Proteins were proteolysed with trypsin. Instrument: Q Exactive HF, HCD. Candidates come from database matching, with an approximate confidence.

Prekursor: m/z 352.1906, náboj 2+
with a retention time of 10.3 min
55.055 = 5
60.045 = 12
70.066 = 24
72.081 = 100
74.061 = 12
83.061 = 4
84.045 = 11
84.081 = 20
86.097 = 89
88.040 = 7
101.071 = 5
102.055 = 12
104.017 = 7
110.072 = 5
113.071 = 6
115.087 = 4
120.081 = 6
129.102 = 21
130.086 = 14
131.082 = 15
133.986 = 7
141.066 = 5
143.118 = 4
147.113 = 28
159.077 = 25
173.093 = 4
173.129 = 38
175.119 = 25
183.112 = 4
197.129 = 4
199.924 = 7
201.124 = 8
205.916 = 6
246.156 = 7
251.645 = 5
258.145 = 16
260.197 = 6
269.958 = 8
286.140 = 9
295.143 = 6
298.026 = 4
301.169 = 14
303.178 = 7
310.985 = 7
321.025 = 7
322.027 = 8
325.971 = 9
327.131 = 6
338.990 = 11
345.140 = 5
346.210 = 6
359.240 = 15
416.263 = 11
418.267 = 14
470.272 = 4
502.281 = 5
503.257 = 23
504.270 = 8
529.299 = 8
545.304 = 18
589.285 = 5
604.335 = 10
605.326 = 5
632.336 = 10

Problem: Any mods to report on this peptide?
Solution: No, none to report.

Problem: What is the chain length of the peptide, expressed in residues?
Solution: 7 residues in total.

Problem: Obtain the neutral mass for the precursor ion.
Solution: In daltons, 702.367, from (m/z − 1.00728) × 2.

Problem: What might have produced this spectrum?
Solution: {"ASELGAR": "99%"}

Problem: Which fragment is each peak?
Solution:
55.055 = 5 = ?
60.045 = 12 = immonium S
70.066 = 24 = ?
72.081 = 100 = ?
74.061 = 12 = ?
83.061 = 4 = ?
84.045 = 11 = immonium E-18
84.081 = 20 = ?
86.097 = 89 = immonium L/I
88.040 = 7 = ?
101.071 = 5 = ?
102.055 = 12 = immonium E
104.017 = 7 = ?
110.072 = 5 = ?
113.071 = 6 = ?
115.087 = 4 = ?
120.081 = 6 = ?
129.102 = 21 = ?
130.086 = 14 = ?
131.082 = 15 = a2
133.986 = 7 = ?
141.066 = 5 = b2-18
143.118 = 4 = ?
147.113 = 28 = ?
159.077 = 25 = b2
173.093 = 4 = ?
173.129 = 38 = ?
175.119 = 25 = y1
183.112 = 4 = ?
197.129 = 4 = ?
199.924 = 7 = ?
201.124 = 8 = ?
205.916 = 6 = ?
246.156 = 7 = y2
251.645 = 5 = ?
258.145 = 16 = ?
260.197 = 6 = ?
269.958 = 8 = ?
286.140 = 9 = ?
295.143 = 6 = ?
298.026 = 4 = ?
301.169 = 14 = ?
303.178 = 7 = y3
310.985 = 7 = ?
321.025 = 7 = ?
322.027 = 8 = ?
325.971 = 9 = ?
327.131 = 6 = ?
338.990 = 11 = ?
345.140 = 5 = ?
346.210 = 6 = ?
359.240 = 15 = ?
416.263 = 11 = y4
418.267 = 14 = ?
470.272 = 4 = ?
502.281 = 5 = ?
503.257 = 23 = ?
504.270 = 8 = ?
529.299 = 8 = ?
545.304 = 18 = y5
589.285 = 5 = ?
604.335 = 10 = ?
605.326 = 5 = ?
632.336 = 10 = y6

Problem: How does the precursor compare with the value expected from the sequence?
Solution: Against the calculated m/z of 352.1903, the error is +0.8 ppm.